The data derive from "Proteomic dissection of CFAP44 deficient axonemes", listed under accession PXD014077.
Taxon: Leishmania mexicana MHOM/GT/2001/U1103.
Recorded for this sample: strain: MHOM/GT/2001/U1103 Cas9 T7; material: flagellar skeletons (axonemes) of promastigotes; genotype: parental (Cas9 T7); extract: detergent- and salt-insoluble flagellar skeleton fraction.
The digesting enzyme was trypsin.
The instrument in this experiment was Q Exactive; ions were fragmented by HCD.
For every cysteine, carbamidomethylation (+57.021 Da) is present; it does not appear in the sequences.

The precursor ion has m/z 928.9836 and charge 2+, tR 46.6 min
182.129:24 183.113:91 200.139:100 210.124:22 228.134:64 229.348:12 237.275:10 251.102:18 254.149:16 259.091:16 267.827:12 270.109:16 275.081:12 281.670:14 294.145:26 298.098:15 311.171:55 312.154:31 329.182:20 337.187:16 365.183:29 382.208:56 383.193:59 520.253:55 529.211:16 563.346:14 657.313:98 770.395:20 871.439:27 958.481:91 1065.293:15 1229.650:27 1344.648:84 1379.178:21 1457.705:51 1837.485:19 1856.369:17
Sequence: QVTAIDTAVSTLHCNVK
ID confidence: confident
PTMs: only the fixed ones | Precursor mass error: +3.5 ppm | Bonds covered: 8 of 16 | Taxon: Leishmania mexicana | Observed mass: 1855.953 Da | Order not shown by the fragments: Q1-V2, A4-I5, D6-V9, C14-K17
Explained peaks: a2 200.139, b2-18 210.124, b2 228.134, internal CN 275.081, internal HC 298.098, b3-18 311.171, b3-17 312.154, b3 329.182, b4-18 382.208, b4-17 383.193, y4 520.253, y5 657.313, y6 770.395, y7 871.439, y8 958.481, y12 1344.648